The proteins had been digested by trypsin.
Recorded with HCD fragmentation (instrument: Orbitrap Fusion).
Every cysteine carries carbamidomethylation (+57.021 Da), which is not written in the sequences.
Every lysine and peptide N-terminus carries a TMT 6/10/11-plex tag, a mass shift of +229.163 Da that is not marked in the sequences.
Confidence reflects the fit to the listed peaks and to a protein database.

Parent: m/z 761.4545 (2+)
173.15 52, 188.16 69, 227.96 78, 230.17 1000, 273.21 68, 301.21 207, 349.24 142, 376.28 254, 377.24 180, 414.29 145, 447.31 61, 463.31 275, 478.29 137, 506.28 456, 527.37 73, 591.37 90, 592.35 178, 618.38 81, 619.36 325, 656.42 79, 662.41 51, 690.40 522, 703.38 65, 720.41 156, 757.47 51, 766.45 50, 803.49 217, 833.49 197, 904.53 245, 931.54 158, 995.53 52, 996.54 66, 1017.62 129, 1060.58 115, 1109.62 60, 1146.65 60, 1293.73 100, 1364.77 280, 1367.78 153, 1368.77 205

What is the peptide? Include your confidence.
- AILETFGNAK (confidence 0.99)

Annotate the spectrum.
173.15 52 none, 188.16 69 none, 227.96 78 none, 230.17 1000 tag ion, 273.21 68 a1+, 301.21 207 b1+, 349.24 142 none, 376.28 254 y1+, 377.24 180 none, 414.29 145 b2+, 447.31 61 y2+, 463.31 275 none, 478.29 137 none, 506.28 456 none, 527.37 73 b3+, 591.37 90 none, 592.35 178 none, 618.38 81 y4+, 619.36 325 none, 656.42 79 b4+, 662.41 51 none, 690.40 522 none, 703.38 65 none, 720.41 156 none, 757.47 51 b5+, 766.45 50 none, 803.49 217 none, 833.49 197 none, 904.53 245 b6+, 931.54 158 none, 995.53 52 y7+, 996.54 66 none, 1017.62 129 none, 1060.58 115 none, 1109.62 60 none, 1146.65 60 none, 1293.73 100 none, 1364.77 280 none, 1367.78 153 none, 1368.77 205 none

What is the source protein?
Unconventional myosin ID (Myo31DF, Q23978), residues 141 to 150.

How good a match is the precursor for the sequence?
The m/z should be 761.4557 in theory, so the error is -1.6 ppm.